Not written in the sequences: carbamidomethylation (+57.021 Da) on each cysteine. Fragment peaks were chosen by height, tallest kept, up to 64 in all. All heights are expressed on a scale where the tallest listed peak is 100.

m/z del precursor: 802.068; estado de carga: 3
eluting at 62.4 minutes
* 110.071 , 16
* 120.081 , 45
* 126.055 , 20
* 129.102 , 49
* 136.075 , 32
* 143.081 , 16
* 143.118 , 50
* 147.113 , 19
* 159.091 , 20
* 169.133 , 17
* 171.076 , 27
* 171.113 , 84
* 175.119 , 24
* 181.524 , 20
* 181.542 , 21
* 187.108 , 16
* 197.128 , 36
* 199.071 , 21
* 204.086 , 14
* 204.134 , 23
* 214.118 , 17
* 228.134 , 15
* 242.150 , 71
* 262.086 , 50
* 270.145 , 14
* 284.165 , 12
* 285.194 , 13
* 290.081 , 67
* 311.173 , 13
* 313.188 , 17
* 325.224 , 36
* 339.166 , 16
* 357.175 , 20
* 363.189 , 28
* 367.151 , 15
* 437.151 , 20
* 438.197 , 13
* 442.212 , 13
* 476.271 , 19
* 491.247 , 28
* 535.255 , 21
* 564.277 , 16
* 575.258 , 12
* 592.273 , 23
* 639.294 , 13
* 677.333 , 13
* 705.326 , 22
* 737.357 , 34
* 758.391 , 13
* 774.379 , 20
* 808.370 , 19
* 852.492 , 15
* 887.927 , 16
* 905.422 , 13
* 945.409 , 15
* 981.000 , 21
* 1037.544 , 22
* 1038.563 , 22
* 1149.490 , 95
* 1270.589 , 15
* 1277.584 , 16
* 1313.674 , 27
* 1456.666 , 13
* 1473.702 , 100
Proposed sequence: VAAAMSVTSIPVKPEDMWSAEGK (confidence 99%)
Modified residues: none; Bond coverage: 13 of 22; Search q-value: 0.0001; Source protein: Molybdenum cofactor sulfurase (Mocos, Q14CH1); Measured neutral mass: 2403.182 Da; Residues the ladder does not order: V1-A2, S6-V7, T8-I10, P11-V12, P14-D16, S19-E21
Fragment matches: y1-H2O 129.10 | internal AA 143.08 | a2 143.12 | y1 147.11 | imm(W) 159.09 | internal PV-CO 169.13 | b2 171.11 | y2-NH3 187.11 | internal PV 197.13 | y2 204.13 | internal AAA 214.12 | b3 242.15 | a4 285.19 | b4 313.19 | internal PVK 325.22 | y6++ 339.17 | y5 491.25 | y11++ 639.29 | y6 677.33 | y13++ 737.36 | y7 808.37 | y16++ 887.93 | y18++ 981.00 | y10 1149.49 | y11 1277.58 | y13-NH3 1456.67 | y13 1473.70

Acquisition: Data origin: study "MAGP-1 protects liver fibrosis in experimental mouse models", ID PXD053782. The sample under study is from Mus musculus. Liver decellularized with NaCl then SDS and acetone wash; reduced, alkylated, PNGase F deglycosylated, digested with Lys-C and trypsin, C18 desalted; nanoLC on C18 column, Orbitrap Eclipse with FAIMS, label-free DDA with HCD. Digestion of the proteins employed trypsin. Precursors were fragmented using HCD.